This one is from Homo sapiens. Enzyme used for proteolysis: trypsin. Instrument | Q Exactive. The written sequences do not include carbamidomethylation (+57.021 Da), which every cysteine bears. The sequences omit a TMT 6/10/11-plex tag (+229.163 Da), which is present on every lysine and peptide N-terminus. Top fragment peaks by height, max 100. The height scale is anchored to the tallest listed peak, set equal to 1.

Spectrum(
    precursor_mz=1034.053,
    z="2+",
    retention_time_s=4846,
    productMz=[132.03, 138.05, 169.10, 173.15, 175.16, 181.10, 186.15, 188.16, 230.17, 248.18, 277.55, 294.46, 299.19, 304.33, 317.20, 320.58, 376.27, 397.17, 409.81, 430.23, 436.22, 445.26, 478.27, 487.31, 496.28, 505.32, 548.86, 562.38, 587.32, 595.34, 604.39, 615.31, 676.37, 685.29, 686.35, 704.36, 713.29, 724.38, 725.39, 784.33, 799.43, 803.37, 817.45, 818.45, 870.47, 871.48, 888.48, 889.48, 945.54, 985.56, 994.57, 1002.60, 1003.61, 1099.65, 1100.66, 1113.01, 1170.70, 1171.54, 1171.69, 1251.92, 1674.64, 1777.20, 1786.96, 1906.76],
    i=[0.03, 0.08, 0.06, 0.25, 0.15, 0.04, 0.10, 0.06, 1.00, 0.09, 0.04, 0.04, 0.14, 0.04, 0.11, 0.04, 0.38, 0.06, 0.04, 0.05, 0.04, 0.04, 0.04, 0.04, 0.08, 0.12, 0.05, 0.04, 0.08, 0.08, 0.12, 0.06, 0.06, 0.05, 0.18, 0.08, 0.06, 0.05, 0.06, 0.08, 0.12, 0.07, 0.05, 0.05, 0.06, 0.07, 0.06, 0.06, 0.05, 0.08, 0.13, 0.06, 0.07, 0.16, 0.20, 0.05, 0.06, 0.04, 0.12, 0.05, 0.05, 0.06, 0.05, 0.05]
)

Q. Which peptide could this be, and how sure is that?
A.
* S[Phospho]MGGAAIAPPTSLVEK: 0.99

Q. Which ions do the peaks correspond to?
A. y1 +K (376.27), y2 +E (505.32), y3 +V (604.39), y7 (1002.60), y8 +P (1099.65), y9 +A (1170.70), b1 +S[Phospho] (397.17), b5 (713.29), b6 +A (784.33), y2-H2O (487.31), b2-H3PO4 (430.23), b5-H3PO4 (615.31), b6-H3PO4 (686.35), b7-H3PO4 (799.43), b8-H3PO4 (870.47), a5 (685.29), internal-PPTSL (496.28), internal-PPTSLV (595.34), intact tag (230.17), y7 isotope (1003.61), y8 isotope (1100.66)

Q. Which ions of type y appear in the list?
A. y1, y2, y3, y7, y8 and y9.

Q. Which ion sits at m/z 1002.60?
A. The peak at m/z 1002.60 comes from y7, that is, the last 7 residues (PTSLVEK), charge 1+.